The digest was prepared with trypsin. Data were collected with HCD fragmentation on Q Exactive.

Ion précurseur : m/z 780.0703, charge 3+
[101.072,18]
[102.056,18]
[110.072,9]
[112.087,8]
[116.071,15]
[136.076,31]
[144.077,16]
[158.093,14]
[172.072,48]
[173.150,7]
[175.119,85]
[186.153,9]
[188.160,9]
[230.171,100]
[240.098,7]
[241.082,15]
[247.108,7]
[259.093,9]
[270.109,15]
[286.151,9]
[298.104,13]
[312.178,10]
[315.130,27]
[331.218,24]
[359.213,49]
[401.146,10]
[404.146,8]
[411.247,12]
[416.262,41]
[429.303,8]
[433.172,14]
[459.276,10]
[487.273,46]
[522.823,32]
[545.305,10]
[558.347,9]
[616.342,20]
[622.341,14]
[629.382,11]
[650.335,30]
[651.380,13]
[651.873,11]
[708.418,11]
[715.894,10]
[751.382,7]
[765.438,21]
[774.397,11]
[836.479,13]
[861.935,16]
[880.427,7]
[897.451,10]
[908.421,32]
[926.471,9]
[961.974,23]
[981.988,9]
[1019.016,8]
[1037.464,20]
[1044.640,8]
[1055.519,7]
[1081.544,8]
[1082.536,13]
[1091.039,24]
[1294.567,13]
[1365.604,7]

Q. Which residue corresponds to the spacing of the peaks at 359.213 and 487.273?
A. The distance between the peaks is 128.060, which fits the residue mass of glutamine (Q), 128.059.

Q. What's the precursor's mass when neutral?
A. Neutral mass: 2337.189 Da; formula: (m/z − 1.00728) × 3.

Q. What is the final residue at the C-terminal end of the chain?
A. Arginine, written R.

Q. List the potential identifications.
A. [+229.1629]-EQYEEEQEAK[+229.1629]AELQR (near certain)

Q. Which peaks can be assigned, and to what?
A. Imm-Q = 101.072; Imm-E = 102.056; Imm-R-NH3 = 112.087; Imm-Y = 136.076; y1-NH3 = 158.093; y1 = 175.119; tag ion = 230.171; internal EE-H2O = 241.082; internal EE = 259.093; y2-NH3 = 286.151; a1 = 331.218; b1 = 359.213; y3 = 416.262; internal AK[+229.1629] = 429.303; a2 = 459.276; b2 = 487.273; y7^2+ = 522.823; y4 = 545.305; internal EAK[+229.1629] = 558.347; y5 = 616.342; a3 = 622.341; internal EAK[+229.1629]A = 629.382; b3 = 650.335; y9^2+ = 651.380; y10^2+ = 715.894; prec-NH3^3+ = 774.397; b10^2+ = 861.935; a5 = 880.427; b11^2+ = 897.451; b5 = 908.421; y13^2+ = 926.471; b12^2+ = 961.974; y14-NH3^2+ = 981.988; b6 = 1037.464; y7 = 1044.640; b14^2+ = 1082.536; b8 = 1294.567; b9 = 1365.604

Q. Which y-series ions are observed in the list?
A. y1, y3, y4, y5, y7, y9, y10 and y13.

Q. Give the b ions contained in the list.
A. b1, b2, b3, b5, b6, b8, b9, b10, b11, b12 and b14.

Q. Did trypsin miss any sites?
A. Cleavage was missed after K10, for a total of 1.

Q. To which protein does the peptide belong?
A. Myosin-4 (Myh4, Q5SX39), residues 1349 to 1363; the same sequence is also encoded elsewhere (other genes: 1).